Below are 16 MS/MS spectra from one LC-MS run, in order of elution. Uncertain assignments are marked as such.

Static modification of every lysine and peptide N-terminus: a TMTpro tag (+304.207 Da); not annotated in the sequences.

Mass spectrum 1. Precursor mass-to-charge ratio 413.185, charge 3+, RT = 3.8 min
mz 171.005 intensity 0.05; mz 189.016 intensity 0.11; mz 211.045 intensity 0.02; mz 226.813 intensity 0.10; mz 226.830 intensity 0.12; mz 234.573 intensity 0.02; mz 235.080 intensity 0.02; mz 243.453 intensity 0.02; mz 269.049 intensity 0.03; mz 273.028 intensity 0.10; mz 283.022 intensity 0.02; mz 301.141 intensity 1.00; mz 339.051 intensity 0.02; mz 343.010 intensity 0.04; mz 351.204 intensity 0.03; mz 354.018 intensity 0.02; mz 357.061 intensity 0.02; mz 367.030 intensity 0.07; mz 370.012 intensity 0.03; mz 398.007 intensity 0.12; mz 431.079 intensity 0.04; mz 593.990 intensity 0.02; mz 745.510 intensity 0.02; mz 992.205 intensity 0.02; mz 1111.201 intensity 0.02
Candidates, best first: none found

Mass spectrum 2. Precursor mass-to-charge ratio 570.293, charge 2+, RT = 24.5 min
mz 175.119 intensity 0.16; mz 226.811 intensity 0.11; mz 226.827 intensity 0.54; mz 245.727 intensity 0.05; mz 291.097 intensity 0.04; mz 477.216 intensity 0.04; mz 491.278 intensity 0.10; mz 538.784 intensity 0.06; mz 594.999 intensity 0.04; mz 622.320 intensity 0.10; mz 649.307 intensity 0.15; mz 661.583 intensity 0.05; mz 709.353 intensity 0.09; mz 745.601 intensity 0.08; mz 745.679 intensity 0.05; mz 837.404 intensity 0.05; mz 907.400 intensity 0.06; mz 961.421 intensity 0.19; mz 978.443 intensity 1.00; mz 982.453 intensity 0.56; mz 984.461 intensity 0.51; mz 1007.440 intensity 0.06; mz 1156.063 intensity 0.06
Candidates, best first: {"GEMSQQR": "high, 85%"}
Cleavages seen: 5 of 6
Annotation: {"175.119": "y1", "491.278": "b2", "622.320": "b3", "649.307": "y5", "709.353": "b4", "837.404": "b5"}

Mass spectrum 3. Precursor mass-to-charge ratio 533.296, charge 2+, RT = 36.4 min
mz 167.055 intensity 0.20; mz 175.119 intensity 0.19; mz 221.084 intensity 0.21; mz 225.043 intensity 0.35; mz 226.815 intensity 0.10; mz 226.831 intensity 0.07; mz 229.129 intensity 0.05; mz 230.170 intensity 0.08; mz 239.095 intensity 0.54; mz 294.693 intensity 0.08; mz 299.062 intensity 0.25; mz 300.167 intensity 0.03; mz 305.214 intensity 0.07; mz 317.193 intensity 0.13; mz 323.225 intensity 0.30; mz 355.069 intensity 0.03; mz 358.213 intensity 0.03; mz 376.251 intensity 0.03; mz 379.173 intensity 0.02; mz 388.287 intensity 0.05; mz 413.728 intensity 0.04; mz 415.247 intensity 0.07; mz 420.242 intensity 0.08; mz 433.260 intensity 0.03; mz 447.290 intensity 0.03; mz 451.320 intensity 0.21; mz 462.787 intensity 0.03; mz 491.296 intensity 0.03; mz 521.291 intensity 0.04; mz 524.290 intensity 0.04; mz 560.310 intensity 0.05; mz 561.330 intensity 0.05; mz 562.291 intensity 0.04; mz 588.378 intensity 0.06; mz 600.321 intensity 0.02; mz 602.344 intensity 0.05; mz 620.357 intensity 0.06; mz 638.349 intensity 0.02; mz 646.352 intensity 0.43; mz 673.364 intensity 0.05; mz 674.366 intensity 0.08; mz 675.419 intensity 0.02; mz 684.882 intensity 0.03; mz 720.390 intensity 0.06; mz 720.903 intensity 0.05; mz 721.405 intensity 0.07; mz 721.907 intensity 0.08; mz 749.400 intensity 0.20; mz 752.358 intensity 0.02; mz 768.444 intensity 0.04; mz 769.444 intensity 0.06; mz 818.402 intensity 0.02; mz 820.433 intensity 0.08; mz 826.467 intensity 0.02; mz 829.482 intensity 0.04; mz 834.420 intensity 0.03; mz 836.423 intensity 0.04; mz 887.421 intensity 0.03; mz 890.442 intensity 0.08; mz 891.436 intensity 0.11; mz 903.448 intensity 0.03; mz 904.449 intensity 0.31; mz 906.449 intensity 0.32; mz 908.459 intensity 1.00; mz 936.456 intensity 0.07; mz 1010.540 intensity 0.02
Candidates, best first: {"DLSEAAR": "very low, 30%"}
Annotation: {"175.119": "y1", "229.129": "y2-NH3", "300.167": "y3-NH3", "305.214": "whole tag", "317.193": "y3", "420.242": "b1", "524.290": "parent-H2O++", "602.344": "b3-H2O", "620.357": "b3", "646.352": "y6", "721.405": "a4", "749.400": "b4", "820.433": "b5"}

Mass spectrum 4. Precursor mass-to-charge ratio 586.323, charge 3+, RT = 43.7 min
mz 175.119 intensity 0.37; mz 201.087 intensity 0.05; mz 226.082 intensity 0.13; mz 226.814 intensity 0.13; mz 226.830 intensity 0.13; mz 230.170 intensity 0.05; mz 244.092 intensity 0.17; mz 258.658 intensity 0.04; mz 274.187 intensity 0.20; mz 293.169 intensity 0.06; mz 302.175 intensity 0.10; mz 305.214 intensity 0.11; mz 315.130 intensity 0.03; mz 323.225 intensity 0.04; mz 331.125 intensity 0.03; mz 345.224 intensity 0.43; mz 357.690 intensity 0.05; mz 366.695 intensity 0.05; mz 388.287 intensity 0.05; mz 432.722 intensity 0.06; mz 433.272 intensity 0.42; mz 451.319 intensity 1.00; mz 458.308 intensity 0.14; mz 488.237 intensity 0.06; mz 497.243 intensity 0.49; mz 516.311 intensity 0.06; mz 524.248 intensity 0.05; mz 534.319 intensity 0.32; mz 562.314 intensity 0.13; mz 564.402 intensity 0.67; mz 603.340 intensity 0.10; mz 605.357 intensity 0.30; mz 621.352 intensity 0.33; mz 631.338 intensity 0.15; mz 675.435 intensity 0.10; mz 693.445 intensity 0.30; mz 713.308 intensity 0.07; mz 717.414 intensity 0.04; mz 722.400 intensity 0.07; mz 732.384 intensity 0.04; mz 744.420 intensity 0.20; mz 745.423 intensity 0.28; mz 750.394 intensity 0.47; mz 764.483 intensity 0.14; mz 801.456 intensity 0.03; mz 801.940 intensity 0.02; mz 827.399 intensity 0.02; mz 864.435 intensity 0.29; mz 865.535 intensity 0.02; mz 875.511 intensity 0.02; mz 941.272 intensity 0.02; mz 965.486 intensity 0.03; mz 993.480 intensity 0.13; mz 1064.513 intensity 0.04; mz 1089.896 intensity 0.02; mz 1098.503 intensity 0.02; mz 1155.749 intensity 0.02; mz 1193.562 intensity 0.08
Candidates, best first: not identified

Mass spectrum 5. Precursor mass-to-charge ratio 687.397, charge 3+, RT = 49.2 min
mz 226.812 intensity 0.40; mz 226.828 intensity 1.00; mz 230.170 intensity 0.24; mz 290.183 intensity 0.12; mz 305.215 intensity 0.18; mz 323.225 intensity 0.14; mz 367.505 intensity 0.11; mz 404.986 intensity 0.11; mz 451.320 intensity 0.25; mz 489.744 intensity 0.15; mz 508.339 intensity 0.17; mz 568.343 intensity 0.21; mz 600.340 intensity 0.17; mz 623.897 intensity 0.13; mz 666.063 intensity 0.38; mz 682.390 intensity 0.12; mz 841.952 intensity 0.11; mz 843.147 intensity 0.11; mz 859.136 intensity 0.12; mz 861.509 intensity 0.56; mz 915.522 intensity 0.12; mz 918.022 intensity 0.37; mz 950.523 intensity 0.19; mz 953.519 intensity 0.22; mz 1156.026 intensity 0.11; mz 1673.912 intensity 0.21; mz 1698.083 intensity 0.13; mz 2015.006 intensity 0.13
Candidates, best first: unknown

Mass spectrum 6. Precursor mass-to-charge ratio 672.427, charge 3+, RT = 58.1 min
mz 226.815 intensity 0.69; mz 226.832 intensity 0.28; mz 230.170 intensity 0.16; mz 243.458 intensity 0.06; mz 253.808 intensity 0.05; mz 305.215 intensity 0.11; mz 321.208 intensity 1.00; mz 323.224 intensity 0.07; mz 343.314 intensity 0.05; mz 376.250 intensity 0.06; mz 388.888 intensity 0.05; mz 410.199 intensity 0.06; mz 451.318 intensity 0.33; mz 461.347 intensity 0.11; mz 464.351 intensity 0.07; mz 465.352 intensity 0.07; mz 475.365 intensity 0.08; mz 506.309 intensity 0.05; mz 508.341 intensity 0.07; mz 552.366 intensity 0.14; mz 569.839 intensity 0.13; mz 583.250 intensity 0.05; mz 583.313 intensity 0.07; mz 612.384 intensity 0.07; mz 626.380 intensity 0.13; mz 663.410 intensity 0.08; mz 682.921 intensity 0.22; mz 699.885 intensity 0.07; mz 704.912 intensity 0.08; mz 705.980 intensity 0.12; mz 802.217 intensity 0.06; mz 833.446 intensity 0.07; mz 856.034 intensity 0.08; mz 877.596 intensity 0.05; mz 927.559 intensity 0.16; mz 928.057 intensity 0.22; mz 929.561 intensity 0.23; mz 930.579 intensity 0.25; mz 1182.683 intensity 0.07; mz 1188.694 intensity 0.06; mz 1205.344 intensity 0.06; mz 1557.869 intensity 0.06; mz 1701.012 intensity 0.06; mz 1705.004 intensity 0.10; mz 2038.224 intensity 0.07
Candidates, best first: {"GQDKTLIVTK": "high, 95%"}
Cleavages seen: 6 of 9
Annotation: {"305.215": "whole tag", "451.318": "y1", "552.366": "y2", "569.839": "b5++", "626.380": "b6++", "682.921": "b7++", "705.980": "y7++", "877.596": "y5"}

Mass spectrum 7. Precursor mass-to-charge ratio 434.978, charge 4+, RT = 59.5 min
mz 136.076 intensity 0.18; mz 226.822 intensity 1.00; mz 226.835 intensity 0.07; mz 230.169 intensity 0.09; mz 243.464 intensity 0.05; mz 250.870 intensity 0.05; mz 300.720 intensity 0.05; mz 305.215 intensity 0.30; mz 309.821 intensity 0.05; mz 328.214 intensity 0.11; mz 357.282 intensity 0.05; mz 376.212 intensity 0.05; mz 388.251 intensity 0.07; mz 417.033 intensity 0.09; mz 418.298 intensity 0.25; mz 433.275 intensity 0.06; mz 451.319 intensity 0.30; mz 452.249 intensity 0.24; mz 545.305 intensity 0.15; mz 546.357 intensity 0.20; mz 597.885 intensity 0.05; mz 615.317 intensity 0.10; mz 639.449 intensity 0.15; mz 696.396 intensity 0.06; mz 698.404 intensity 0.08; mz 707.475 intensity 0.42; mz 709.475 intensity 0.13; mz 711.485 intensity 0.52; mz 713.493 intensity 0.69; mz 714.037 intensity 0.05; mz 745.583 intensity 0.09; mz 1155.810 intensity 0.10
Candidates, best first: none found

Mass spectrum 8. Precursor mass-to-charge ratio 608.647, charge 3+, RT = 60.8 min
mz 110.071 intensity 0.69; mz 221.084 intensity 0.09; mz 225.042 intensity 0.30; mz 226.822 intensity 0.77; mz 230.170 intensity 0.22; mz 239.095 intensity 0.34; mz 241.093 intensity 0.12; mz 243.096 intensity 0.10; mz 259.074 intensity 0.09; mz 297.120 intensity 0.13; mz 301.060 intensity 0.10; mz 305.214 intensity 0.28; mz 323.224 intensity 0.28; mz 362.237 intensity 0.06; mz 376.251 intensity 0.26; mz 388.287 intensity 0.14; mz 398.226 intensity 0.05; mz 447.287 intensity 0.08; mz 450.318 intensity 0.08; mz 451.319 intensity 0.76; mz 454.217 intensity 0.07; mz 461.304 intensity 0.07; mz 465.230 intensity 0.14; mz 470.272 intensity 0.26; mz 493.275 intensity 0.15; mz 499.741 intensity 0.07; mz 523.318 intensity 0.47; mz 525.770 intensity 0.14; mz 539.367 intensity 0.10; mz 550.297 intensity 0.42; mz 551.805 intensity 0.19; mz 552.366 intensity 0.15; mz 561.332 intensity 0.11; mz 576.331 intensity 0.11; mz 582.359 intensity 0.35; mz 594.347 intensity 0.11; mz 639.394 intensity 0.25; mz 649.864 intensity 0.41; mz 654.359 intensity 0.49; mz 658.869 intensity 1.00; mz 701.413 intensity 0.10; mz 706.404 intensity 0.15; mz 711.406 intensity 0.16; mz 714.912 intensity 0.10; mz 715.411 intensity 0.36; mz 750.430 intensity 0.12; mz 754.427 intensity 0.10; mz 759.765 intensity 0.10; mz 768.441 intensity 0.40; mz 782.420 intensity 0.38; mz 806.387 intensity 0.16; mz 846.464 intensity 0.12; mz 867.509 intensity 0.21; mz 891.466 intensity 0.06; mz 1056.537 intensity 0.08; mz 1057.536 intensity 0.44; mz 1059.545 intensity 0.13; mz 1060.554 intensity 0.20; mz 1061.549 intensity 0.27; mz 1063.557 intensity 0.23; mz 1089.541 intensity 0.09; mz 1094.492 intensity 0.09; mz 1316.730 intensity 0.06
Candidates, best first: none found

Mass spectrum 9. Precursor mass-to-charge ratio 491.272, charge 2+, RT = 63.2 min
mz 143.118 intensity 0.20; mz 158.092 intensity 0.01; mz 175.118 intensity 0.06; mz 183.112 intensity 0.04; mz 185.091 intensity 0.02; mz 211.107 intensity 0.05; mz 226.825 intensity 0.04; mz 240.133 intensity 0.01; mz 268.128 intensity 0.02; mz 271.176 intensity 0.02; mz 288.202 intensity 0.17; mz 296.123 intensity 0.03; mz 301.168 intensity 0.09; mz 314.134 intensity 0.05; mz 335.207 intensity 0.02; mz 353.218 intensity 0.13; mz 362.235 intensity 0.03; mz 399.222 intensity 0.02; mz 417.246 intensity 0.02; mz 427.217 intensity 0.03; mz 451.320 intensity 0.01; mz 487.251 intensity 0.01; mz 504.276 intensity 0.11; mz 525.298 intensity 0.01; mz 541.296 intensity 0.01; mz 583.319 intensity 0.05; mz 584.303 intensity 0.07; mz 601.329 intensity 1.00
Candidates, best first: unidentified

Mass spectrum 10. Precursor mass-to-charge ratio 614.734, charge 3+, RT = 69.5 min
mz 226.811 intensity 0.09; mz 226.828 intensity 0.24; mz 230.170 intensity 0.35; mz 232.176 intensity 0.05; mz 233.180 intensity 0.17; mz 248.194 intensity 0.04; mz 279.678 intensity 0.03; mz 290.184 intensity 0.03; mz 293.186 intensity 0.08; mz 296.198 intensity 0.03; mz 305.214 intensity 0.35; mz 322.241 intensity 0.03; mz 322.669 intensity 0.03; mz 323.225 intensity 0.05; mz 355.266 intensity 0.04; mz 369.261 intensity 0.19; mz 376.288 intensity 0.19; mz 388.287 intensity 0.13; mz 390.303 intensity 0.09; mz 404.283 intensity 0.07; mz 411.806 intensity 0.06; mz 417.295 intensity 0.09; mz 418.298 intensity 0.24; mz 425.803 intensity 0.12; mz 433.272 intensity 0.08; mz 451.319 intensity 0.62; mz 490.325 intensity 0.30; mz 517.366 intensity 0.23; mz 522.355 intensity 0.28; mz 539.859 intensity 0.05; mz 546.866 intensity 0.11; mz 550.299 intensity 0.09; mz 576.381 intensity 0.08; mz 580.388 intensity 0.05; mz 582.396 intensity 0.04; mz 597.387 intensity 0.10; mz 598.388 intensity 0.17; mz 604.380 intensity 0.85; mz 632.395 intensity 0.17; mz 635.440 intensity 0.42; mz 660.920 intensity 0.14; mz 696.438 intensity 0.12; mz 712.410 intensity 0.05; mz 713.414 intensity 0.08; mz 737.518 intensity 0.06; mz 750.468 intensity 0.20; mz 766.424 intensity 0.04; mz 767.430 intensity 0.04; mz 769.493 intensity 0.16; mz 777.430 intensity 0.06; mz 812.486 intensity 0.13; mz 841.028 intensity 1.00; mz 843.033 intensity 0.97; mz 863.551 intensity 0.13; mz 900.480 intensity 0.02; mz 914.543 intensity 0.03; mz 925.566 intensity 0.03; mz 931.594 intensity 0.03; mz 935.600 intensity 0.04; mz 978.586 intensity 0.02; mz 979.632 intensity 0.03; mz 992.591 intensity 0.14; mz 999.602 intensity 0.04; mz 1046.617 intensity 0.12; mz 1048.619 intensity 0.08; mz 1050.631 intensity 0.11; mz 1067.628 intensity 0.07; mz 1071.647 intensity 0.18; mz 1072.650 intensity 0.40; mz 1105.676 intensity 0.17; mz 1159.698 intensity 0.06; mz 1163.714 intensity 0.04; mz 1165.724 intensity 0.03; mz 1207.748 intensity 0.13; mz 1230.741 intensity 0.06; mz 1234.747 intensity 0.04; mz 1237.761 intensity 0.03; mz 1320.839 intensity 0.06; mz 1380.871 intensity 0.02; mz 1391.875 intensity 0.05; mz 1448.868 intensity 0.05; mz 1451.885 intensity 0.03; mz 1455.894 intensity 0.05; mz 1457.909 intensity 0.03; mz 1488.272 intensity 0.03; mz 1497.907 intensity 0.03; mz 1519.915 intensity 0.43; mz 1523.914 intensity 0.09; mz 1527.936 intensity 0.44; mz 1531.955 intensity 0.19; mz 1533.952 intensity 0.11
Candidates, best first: {"KIELDLAK": "very high, 99%"}
Cleavages seen: 7 of 7
Annotation: {"305.214": "whole tag", "369.261": "b1++", "425.803": "b2++", "451.319": "y1", "490.325": "b3++", "522.355": "y2", "546.866": "b4++", "604.380": "b5++", "635.440": "y3", "660.920": "b6++", "696.438": "b7++", "737.518": "b1", "750.468": "y4", "863.551": "y5", "992.591": "y6", "1105.676": "y7", "1207.748": "b5", "1320.839": "b6", "1391.875": "b7"}

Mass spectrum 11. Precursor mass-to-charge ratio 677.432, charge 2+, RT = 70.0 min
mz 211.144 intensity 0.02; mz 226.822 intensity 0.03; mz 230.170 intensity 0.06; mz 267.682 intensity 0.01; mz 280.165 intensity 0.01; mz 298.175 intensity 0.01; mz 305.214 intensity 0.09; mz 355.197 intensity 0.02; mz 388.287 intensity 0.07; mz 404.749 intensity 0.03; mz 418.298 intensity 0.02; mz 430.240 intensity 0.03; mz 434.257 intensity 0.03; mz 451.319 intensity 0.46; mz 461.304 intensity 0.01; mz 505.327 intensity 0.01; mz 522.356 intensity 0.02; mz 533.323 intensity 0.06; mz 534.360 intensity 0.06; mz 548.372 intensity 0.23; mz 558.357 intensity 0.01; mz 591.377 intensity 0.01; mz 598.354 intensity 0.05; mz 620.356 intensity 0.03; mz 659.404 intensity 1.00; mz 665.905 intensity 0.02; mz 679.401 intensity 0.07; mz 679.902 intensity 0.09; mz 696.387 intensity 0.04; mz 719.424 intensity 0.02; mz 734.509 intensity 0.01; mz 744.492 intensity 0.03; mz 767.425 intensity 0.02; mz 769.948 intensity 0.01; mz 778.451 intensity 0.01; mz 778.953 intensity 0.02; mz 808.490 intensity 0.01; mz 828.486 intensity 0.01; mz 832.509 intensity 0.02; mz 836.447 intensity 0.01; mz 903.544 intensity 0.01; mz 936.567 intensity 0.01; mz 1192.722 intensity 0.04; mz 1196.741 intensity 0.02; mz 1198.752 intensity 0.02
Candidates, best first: {"LSDVLAK": "moderate, 80%"}
Annotation: {"305.214": "whole tag", "418.298": "b1", "451.319": "y1", "505.327": "b2", "522.356": "y2", "620.356": "b3", "719.424": "b4", "734.509": "y4", "832.509": "b5", "903.544": "b6", "936.567": "y6"}

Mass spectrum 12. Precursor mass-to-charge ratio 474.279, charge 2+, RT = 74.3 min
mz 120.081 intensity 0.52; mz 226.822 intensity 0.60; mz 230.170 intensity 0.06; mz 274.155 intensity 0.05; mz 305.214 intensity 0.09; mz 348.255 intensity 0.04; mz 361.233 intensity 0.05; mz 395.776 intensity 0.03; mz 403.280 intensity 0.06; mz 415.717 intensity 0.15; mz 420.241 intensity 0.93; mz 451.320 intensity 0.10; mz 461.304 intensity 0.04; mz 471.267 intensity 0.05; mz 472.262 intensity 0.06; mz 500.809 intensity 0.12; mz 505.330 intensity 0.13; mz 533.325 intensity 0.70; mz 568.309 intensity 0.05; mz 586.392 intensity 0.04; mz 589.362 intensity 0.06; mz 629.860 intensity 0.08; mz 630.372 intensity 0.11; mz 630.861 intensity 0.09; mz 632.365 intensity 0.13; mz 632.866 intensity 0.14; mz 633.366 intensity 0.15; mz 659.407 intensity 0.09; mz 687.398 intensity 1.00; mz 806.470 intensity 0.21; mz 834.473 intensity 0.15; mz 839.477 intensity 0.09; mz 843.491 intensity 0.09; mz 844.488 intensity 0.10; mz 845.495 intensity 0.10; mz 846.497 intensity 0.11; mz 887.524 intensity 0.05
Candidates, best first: none found

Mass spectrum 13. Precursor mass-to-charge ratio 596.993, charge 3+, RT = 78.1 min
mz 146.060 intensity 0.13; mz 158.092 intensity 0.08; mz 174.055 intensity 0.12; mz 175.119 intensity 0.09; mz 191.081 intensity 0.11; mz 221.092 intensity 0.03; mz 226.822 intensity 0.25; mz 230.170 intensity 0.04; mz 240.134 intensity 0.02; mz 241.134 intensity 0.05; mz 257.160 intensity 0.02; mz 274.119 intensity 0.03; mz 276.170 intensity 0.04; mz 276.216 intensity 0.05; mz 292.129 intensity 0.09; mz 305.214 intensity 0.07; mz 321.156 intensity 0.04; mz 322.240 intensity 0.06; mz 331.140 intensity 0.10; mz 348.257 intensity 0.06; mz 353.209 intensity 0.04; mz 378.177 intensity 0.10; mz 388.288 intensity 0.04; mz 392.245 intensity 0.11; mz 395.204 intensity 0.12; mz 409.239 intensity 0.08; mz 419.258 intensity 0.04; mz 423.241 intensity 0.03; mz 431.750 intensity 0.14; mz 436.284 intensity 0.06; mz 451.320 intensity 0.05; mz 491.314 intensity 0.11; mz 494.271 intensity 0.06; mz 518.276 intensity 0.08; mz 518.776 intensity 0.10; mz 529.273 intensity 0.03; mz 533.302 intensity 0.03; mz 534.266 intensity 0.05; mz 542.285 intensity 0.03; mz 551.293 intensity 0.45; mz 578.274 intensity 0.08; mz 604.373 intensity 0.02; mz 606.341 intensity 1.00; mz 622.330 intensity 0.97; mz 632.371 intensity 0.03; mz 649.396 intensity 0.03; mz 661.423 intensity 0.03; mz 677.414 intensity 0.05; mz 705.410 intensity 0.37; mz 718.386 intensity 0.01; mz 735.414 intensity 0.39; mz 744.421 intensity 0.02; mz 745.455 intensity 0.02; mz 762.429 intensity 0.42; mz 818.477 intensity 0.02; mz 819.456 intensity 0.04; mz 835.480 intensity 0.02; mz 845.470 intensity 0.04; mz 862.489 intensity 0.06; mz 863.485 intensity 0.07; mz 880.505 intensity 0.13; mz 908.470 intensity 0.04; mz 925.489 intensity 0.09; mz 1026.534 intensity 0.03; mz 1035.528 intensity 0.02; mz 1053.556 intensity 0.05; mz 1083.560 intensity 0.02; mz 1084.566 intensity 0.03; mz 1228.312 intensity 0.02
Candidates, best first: {"TEVAGTGM[+15.9949]VDGK": "very low, 35%"}
Annotation: {"305.214": "whole tag", "353.209": "y4-NH3++", "451.320": "y1", "491.314": "y2-NH3", "534.266": "y8-NH3++", "606.341": "y3-NH3", "677.414": "a4", "705.410": "b4", "744.421": "b5-H2O", "762.429": "b5", "835.480": "a6", "845.470": "b6-H2O", "862.489": "y6-CH4SO", "863.485": "b6", "908.470": "y6-H2O", "1084.566": "y8"}

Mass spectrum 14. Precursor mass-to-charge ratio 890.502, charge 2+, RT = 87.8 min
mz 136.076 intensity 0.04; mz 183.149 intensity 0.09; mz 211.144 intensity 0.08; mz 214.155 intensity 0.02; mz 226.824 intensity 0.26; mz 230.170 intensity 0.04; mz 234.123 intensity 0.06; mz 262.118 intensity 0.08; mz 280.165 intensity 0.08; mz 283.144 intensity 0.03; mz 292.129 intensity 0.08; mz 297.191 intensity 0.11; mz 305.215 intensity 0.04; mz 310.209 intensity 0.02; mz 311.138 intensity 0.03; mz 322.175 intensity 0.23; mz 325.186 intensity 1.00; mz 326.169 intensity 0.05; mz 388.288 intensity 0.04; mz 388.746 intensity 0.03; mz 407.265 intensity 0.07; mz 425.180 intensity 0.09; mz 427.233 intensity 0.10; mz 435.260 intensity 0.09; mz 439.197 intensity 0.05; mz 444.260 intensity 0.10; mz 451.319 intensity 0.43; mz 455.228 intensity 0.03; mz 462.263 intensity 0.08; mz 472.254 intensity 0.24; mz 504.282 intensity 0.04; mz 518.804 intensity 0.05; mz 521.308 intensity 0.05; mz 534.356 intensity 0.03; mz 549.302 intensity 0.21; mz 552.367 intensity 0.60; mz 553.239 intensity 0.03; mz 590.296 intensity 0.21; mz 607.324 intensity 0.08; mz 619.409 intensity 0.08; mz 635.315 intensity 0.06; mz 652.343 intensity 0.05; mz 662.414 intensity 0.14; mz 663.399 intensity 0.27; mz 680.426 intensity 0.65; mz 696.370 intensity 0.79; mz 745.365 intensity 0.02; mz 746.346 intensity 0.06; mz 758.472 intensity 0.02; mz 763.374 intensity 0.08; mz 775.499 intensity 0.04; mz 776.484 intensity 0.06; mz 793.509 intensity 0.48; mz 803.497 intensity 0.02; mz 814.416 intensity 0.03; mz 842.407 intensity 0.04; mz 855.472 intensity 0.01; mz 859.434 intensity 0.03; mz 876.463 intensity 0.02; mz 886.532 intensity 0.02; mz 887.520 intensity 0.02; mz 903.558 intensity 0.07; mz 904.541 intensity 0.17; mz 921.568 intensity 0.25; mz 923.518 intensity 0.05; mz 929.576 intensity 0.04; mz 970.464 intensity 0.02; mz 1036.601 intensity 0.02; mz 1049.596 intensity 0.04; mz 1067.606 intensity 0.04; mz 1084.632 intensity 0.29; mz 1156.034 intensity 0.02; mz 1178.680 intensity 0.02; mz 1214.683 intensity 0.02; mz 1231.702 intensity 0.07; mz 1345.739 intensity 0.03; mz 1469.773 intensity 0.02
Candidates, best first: unknown

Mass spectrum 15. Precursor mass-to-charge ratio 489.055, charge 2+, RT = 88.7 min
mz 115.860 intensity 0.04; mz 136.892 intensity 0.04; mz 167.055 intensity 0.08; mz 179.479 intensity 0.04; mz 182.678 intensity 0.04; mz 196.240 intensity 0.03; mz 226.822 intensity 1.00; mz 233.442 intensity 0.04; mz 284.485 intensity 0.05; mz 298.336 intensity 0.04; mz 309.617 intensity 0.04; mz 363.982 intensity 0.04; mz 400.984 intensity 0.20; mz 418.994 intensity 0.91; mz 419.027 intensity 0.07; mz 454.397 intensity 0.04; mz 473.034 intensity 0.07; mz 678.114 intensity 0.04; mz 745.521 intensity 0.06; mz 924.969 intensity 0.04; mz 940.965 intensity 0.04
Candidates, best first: not identified

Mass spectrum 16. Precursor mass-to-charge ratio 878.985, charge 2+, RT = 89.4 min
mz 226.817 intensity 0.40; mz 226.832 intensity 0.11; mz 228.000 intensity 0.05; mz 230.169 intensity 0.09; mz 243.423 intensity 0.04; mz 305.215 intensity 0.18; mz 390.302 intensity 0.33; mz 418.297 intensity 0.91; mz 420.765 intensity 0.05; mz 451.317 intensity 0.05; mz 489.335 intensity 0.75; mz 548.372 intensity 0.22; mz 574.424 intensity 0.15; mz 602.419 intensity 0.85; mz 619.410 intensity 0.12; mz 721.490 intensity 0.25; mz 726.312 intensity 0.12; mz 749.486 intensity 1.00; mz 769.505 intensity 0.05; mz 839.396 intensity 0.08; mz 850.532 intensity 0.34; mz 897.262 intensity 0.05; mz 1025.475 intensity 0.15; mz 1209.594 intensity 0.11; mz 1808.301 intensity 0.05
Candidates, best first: unidentified

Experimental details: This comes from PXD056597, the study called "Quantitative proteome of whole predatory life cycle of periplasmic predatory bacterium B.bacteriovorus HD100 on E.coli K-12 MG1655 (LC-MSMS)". Organism: Bdellovibrio bacteriovorus HD100. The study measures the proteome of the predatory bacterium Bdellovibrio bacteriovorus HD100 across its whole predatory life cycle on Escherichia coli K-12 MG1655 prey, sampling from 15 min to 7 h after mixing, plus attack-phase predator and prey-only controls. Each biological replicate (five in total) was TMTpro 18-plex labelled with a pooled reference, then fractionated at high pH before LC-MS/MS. Sample conditions: strain: HD100 and K-12 MG1655; material: cell pellet; genotype: wild type; medium: Ca/HEPES buffer. Enzymatic digestion was performed using trypsin. Recorded on Orbitrap Fusion Lumos.